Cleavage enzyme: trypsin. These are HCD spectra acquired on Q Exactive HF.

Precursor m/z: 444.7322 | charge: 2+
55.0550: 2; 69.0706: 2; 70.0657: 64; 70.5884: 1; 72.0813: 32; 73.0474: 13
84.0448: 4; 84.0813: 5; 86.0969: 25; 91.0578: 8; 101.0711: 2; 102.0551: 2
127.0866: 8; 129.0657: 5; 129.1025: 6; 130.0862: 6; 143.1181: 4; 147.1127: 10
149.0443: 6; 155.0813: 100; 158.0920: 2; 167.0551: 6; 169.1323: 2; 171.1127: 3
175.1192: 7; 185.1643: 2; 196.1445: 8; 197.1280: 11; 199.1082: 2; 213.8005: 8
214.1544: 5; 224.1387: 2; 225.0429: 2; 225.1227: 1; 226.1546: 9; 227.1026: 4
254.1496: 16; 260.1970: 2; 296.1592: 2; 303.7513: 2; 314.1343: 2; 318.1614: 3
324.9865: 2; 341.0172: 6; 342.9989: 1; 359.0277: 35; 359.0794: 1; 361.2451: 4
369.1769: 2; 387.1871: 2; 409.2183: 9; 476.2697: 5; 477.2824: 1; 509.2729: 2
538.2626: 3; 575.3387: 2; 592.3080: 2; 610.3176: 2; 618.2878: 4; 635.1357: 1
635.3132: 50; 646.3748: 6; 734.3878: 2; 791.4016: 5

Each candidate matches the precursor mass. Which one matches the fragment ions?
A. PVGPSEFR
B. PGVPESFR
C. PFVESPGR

PGVPESFR, listed as B. Matched fragment ions of the b and y series: 7 for A, 9 for B and 2 for C.

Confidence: 99%
Fragment annotation: 155.0813 = b2, 70.0657 = imm(P), 635.3132 = y5, 72.0813 = imm(V), 254.1496 = b3, 197.1280 = internal-VP, 409.2183 = y3, 226.1546 = a3, 127.0866 = a2, 175.1192 = y1, 791.4016 = y7, 84.0448 = imm(E-H2O), 618.2878 = y5-NH3, 227.1026 = internal-PE, 318.1614 = y5^2, 538.2626 = y4, 734.3878 = y6, 199.1082 = internal-PE-CO, 169.1323 = internal-VP-CO, 102.0551 = imm(E), 314.1343 = internal-PES, 158.0920 = y1-NH3